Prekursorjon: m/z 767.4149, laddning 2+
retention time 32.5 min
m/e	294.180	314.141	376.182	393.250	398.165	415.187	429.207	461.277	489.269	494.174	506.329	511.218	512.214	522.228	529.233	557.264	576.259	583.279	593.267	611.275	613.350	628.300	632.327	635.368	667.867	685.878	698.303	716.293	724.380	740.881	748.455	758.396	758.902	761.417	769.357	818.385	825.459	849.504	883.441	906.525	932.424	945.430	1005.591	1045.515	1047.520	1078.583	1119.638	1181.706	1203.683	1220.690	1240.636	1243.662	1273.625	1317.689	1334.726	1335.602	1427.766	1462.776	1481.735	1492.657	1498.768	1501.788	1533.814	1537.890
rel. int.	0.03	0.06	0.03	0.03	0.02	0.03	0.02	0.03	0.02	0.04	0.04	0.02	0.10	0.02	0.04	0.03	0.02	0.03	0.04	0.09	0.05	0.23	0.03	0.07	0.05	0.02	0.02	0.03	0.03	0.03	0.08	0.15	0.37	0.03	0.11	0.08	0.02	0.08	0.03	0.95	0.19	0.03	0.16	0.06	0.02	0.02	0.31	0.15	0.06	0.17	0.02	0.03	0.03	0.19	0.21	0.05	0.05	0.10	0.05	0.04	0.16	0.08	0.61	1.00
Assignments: 294.180 y2 +FK | 393.250 y3 +V | 506.329 y4 +L | 635.368 y5 +E | 748.455 y6 +I | 849.504 y7 +T | 906.525 y8 +G | 1005.591 y9 +V | 1119.638 y10 +N | 1220.690 y11 +T | 1334.726 y12 +N | 667.867 y12++ | 1462.776 y13 +Q | 314.141 b3 +AQN | 415.187 b4 +T | 529.233 b5 +N | 628.300 b6 +V | 1240.636 b12 | 1317.689 y12-NH3 | 398.165 b4-NH3 | 511.218 b5-H2O | 512.214 b5-NH3 | 611.275 b6-NH3 | 758.396 prec-H2O++ | 758.902 prec-NH3++ | 1533.814 prec | 429.207 internal NTNV | 489.269 internal ELVF
First choice: AQNTNVGTIELVFK, probability 0.99
PTMs: none
Elemental formula: C68H112N18O22
Monoisotopic mass: 1532.8199 Da
Bonds covered: 12 of 13
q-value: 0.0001
Source protein: Eukaryotic translation initiation factor 3 subunit A (TIF32, A0A9W4UKF9)
Protein positions: 80-93
Neutral mass: 1532.815 Da
Peptide ends: one end was not made by the enzyme
Residues the ladder does not order: F13-K14

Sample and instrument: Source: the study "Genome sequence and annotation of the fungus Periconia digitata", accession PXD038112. Biological source: Periconia digitata. Conditions of this sample: strain: Y3 (CNCM I-4278); material: mycelium. Protease for the digest: trypsin. Instrument | timsTOF Pro.